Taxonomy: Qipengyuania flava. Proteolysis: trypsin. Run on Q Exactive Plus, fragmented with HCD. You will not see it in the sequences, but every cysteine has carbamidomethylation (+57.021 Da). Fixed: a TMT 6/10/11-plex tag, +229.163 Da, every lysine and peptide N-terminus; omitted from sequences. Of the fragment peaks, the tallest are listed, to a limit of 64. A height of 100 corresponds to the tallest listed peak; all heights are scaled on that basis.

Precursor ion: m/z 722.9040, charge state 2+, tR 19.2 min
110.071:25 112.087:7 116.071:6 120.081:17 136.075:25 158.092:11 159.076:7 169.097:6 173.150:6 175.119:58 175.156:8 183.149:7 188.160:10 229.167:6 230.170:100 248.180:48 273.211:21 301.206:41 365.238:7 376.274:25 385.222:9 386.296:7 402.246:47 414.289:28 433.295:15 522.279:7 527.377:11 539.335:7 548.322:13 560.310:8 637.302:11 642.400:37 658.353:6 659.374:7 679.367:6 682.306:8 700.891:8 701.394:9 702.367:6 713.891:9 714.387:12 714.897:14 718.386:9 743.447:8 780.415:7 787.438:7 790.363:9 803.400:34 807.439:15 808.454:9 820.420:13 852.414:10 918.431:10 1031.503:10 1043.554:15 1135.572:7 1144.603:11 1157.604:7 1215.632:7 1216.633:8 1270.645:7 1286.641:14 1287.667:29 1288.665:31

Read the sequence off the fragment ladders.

With a charge of 2+, the precursor at m/z 722.9040 amounts to 1443.793 Da as a neutral molecule.

y series read C-terminus first; origin at water plus a proton (19.018):
y1 175.119: +156.101 = R
y3 402.246: +227.127 = a gap that could be A + R, or L/I + N, or Q + V
y? 803.400: +401.154 = a stretch that the mass alone does not identify
y? 918.431: +115.031 = D
y? 1031.503: +113.072 = L/I
y? 1144.603: +113.100 = L/I
Going from the last y ion to the whole peptide (MH+): 300.20 = A with the terminal +229.16

b ladder as read from the N-terminus, with a proton (1.007) as the base:
b1 301.206: +300.199 = A with the terminal +229.16
b2 414.289: +113.083 = L/I
b3 527.377: +113.088 = L/I
b4 642.400: +115.023 = D
b5 743.447: +101.047 = T
b? 1043.554: +300.107 = a gap that could be H + Y, or N + W
b? 1157.604: +114.050 = N
Going from the last b ion to the whole peptide (MH+ minus water): 269.19 = a gap that could be L/I + R

Across the two ladders, b 1157.604 to the complement of y 175.119: 113.08 = L/I

Combined: ALLDT(300.107 Da)NLR. These steps give only the mass of each gap. Read L as L or I.

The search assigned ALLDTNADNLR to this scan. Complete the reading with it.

300.107 Da is NAD, whose residues add up to 300.107.
Its calculated mass is 1443.788 Da, and the precursor gives 1443.793.

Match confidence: secure
Assigned peaks:
* 230.170 = cleaved tag
* 175.119 = y1
* 402.246 = y3
* 301.206 = b1
* 642.400 = b4
* 803.400 = y7
* 414.289 = b2
* 273.211 = a1
* 1043.554 = b8
* 714.387 = parent-NH3²⁺
* 158.092 = y1-NH3
* 527.377 = b3
* 1144.603 = y10
* 1031.503 = y9
* 918.431 = y8
* 385.222 = y3-NH3
* 713.891 = parent-H2O²⁺
* 743.447 = b5
* 386.296 = a2
* 112.087 = imm R-NH3
* 1157.604 = b9